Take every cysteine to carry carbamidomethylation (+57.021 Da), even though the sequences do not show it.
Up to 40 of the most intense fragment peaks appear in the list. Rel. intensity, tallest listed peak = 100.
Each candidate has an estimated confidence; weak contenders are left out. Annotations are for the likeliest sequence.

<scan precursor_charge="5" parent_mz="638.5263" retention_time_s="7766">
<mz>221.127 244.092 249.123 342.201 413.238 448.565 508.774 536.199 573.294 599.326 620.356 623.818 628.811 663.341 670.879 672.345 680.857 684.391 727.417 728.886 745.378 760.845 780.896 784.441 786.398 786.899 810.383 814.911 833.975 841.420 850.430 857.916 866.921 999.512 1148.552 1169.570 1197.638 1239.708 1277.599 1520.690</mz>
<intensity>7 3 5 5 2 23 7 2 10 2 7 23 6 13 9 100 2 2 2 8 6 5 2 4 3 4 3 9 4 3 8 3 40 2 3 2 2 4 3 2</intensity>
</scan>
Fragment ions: 244.092 (internal AGD), 342.201 (b3), 413.238 (b4), 448.565 (y10 3+), 508.774 (y7 2+), 573.294 (y8 2+), 599.326 (b11 2+), 623.818 (y9 2+), 663.341 (y10-H2O 2+), 672.345 (y10 2+), 680.857 (b12 2+), 684.391 (y5-NH3), 728.886 (y11 2+), 745.378 (b13 2+), 780.896 (b14 2+), 786.398 (y12 2+), 786.899 (y12 2+ iso1), 814.911 (y13 2+), 841.420 (y14-H2O 2+), 850.430 (y14 2+), 857.916 (b16-H2O 2+), 866.921 (b16 2+), 999.512 (y7-NH3), 1197.638 (b11)
First choice: IVEAANKKEVDYEAGDIPTEWEAWIRR
Confidence: probable, 90%
Modifications: none; Theoretical neutral mass: 3187.5938 Da; Bonds covered: 12 of 26; Taxon: Homo sapiens; Stretches of unproven order: I1-E3, A5-D11, W21-R27

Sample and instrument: Species listed for the study: Homo sapiens and Mus musculus. The peptides result from digestion with trypsin. Instrument of acquisition: Q Exactive.